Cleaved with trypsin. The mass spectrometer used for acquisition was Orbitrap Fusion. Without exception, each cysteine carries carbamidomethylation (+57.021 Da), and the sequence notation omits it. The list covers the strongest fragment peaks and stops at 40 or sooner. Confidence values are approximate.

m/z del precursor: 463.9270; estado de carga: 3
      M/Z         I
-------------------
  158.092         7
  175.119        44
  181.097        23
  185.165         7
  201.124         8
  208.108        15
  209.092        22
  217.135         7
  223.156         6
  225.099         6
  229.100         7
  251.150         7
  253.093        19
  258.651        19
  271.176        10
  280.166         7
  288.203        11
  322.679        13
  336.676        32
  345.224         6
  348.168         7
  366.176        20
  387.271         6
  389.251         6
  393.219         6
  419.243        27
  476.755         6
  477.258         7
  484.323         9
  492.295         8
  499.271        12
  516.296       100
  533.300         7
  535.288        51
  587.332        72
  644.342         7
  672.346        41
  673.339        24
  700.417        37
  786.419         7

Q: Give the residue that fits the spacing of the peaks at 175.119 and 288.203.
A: The residue mass of leucine or isoleucine (L/I) is 113.084, which matches the gap of 113.084.

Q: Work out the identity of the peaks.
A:
y1+ +R	175.119
y2+ +L	288.203
y3+ +M	419.243
y4+ +P	516.296
y4++	258.651
y5+ +A	587.332
y6+ +L	700.417
y8++ +DH	476.755
y9++ +L	533.300
y1-NH3+	158.092
y2-NH3+	271.176
y4-NH3+	499.271
b2-H2O+	208.108
b2-NH3+	209.092
b5-H2O+	535.288
b6-H2O+	672.346
b6-H2O++	336.676
b7-NH3+	786.419
b7-H2O++	393.219
b9-H2O++	477.258
internal HL-CO	223.156
internal DH-CO	225.099
internal PM	229.100
internal HL	251.150
internal DH	253.093
internal LDH	366.176

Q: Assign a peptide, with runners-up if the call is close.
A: QPVLDHLAPMLR [firm, 99%]